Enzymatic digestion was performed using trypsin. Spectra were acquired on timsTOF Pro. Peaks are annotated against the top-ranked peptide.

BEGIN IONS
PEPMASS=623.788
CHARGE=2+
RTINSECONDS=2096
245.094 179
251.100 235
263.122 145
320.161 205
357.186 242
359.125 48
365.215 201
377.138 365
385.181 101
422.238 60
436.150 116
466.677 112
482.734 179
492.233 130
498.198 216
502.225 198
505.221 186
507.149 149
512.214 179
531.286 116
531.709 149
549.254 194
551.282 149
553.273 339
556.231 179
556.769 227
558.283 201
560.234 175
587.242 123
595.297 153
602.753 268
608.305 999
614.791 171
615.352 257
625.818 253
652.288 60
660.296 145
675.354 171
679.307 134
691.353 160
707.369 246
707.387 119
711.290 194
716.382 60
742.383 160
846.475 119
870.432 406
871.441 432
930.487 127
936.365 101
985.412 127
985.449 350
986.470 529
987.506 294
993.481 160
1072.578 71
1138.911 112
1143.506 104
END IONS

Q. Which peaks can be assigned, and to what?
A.
- y3, 365.22
- y5, 551.28
- y6, 608.31
- y7, 707.37
- y8, 870.43
- y9, 985.45
- b3, 377.14
- b2-NH3, 245.09
- precursor-H2O^2, 614.79
- internal YVG, 320.16
- y8 M+1, 871.44

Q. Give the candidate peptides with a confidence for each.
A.
#1 NFDYVGDAFAK 0.99

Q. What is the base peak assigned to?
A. Assignment for m/z 608.305: y6, i.e. the last 6 residues (GDAFAK), charge 1+.

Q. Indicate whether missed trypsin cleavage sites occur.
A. None present.